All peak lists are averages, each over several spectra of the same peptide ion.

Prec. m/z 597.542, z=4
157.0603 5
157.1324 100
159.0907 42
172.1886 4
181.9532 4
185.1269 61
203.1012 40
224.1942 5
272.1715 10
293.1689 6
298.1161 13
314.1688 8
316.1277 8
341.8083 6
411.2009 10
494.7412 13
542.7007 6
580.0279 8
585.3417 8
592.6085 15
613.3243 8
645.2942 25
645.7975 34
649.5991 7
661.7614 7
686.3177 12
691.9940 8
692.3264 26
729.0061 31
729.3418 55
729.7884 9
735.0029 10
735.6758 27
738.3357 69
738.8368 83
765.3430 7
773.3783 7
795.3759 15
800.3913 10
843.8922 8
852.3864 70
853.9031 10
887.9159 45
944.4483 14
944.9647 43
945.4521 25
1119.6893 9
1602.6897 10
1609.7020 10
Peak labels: 203.10 -> y2, 494.74 -> y8++, 645.29 -> y10++, 738.34 -> y11++, 852.39 -> y13++, 887.92 -> y14++, 944.45 -> y15++, 691.99 -> y16+++, 735.00 -> y17+++, 185.13 -> b2, 314.17 -> b3, 613.32 -> b5, 157.13 -> a2, 585.34 -> a5, 298.12 -> EW-H2O internal, 316.13 -> EW internal, 159.09 -> immonium W, 645.80 -> y10++ 13C, 738.84 -> y11++ 13C
Top candidate: ALEWLADIWWDDKKHYNPS
Posterior probability: 99%
PTMs: none
Chemical formula: C113H155N27O31
Theoretical neutral mass: 2386.1382 Da
Explained intensity: 62%
Backbone bonds with an ion: 9 of 18
Order not shown by the fragments: A1-L2, D7-I8, W10-D11, D12-N17, P18-S19

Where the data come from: Fragmentation mode: HCD.